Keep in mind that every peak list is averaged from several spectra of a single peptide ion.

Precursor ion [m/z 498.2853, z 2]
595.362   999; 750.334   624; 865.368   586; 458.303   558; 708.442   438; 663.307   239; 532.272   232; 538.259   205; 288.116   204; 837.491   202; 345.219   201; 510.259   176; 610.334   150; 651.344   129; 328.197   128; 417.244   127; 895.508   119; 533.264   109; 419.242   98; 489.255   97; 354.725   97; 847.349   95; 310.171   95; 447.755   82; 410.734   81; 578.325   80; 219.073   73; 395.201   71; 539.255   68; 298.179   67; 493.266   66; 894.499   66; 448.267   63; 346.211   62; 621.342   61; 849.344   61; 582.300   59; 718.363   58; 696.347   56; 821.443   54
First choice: TGELHLAVR (confidence 0.99)
Mods: none
Chemical formula: C43H74N14O13
Order not shown by the fragments: A7-V8
Ion assignments: b3 (288.116), y5++ (298.179), y3-NH3 (328.197), y3 (345.219), y6-NH3++ (346.211), y6++ (354.725), y7-NH3++ (410.734), y7++ (419.242), y8++ (447.755), y4 (458.303), ELHL internal (493.266), a5 (510.259), b5 (538.259), b5 iso1 (539.255), y5-NH3 (578.325), y5 (595.362), b6 (651.344), y6 (708.442), b8 (821.443), y7 (837.491), y8 (894.499)

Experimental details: The biological material was derived from Zea mays. The technique used to fragment the peptides was CID.